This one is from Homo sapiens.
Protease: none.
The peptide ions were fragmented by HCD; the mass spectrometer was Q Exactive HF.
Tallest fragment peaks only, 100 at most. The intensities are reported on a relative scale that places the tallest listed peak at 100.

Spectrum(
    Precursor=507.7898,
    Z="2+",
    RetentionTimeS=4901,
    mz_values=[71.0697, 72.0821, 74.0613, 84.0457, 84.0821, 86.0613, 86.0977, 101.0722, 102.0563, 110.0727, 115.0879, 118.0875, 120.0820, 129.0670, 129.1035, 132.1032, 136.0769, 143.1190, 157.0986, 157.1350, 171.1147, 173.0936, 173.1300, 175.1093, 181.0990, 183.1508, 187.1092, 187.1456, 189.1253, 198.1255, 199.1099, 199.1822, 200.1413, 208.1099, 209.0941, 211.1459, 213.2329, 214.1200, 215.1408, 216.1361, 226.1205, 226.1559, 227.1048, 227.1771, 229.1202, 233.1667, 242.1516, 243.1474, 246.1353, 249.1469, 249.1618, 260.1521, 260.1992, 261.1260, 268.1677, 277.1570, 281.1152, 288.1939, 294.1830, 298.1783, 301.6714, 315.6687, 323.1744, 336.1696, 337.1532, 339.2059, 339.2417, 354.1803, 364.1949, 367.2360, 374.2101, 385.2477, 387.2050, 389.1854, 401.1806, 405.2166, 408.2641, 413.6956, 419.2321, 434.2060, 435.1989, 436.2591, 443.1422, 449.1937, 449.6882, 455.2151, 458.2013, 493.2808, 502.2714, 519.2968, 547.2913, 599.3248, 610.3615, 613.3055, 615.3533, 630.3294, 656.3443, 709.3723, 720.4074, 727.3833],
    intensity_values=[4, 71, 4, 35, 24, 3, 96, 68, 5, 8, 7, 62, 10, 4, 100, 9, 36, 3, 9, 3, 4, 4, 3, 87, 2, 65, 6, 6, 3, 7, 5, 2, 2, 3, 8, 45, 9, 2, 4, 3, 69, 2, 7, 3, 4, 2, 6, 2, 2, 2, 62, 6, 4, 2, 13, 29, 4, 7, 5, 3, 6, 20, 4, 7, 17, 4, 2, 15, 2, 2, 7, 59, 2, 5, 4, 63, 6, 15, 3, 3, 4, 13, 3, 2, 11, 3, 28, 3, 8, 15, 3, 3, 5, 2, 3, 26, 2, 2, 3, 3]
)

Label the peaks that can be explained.
y1 +V 118.0875
y2 +G 175.1093
y3 +L 288.1939
y4 +P 385.2477
y6 +PQ 610.3615
b2 +YI 277.1570
b3 +Q 405.2166
b4 +P 502.2714
b5 +Q 630.3294
b6 +P 727.3833
y2-H2O 157.0986
y4-H2O 367.2360
b3-H2O 387.2050
b5-NH3 613.3055
b6-H2O 709.3723
a2 249.1618
LG-CO internal 143.1190
LG internal 171.1147
PL-CO internal 183.1508
QP-CO internal 198.1255
PL internal 211.1459
QP internal 226.1205
IQ internal 242.1516
PLG internal 268.1677
PQP internal 323.1744
IQP internal 339.2059
QPQ internal 354.1803
PQPL internal 436.2591
PQPLG internal 493.2808
imm. V 72.0821
imm. Q-NH3 84.0457
imm. L/I 86.0977
imm. Q 101.0722
imm. Y 136.0769

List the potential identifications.
YIQPQPLGV 99%